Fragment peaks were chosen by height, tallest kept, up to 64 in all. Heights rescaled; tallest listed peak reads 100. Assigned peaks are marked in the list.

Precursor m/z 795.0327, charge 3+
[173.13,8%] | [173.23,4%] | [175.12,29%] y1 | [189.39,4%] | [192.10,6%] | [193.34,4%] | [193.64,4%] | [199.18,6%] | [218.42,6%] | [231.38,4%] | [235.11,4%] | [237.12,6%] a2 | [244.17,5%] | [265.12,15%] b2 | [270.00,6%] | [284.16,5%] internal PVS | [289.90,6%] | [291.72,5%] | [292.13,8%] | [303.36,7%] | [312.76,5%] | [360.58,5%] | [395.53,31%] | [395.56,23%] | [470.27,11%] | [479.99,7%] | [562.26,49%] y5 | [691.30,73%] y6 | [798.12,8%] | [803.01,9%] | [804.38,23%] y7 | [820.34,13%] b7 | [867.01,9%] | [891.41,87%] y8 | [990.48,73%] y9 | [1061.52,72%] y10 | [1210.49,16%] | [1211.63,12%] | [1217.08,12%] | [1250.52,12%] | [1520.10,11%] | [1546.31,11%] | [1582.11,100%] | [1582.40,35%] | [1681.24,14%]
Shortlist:
* YTDEDPVSTSNIAVSLETNGDR: 90%
Mass error: -2.5 ppm
Matched intensity: 52%
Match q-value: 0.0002
Precursor neutral mass: 2382.076 Da

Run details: Sample species: Schistosoma mansoni. Recorded for this sample: material: esophageal fragment of adult worm; time: adult, 45 days after mouse infection. Cleavage enzyme: trypsin. These spectra were measured on Q Exactive HF.